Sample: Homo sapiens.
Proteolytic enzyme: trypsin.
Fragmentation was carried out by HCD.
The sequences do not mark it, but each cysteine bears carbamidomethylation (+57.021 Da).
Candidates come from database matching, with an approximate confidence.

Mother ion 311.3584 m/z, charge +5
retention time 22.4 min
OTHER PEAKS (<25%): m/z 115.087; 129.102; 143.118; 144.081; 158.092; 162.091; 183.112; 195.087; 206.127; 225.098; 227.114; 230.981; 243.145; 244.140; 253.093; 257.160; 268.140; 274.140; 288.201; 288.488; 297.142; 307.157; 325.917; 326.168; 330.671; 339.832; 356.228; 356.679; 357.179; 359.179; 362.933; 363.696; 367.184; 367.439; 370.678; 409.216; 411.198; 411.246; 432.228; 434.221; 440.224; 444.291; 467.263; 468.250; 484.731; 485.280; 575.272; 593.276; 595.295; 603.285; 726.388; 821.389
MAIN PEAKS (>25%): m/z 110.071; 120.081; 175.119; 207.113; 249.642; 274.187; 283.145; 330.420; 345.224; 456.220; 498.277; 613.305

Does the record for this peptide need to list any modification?
Yes. Modification(s): deamidation on N9.

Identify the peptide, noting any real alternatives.
SFSRPDHLN(+0.98)SHVR
ID confidence: 99%

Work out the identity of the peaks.
imm(H) 110.07, imm(F) 120.08, y1-NH3 158.09, y1 175.12, y3++ 206.13, a2 207.11, internal SH 225.10, internal SR 244.14, y4++ 249.64, internal DH 253.09, y2-NH3 257.16, y2 274.19, y7+++ 288.49, y5++ 307.16, y9+++ 359.18, y6++ 363.70, y3 411.25, y7++ 432.23, y11+++ 440.22, internal SRPD 456.22, y4 498.28, y5-H2O 595.30, y5 613.31, y6 726.39